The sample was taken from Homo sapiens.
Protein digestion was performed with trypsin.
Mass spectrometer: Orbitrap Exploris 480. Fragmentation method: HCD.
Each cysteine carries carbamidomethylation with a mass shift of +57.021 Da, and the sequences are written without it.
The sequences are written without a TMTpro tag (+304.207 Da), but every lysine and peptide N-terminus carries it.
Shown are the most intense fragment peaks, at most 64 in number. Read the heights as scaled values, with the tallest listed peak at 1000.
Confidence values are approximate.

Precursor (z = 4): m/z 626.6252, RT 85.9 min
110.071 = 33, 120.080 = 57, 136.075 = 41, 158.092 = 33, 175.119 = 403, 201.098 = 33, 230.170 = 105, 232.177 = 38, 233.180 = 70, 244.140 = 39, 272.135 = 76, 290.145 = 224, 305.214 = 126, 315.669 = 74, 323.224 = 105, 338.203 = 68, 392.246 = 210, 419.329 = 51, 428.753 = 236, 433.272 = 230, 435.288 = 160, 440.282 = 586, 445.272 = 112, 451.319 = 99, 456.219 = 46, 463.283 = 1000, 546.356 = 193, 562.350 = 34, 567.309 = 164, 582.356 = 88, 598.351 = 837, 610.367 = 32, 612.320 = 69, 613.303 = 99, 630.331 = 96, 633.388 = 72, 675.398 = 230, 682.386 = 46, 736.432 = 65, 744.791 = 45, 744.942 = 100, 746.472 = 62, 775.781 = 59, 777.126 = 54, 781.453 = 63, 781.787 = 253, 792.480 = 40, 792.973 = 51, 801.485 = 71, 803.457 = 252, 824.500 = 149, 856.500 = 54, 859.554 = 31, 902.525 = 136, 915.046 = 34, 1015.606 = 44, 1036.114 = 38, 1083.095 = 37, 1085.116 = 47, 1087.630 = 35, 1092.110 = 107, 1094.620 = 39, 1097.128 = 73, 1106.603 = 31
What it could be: no confident match
Observed mass: 2502.472 Da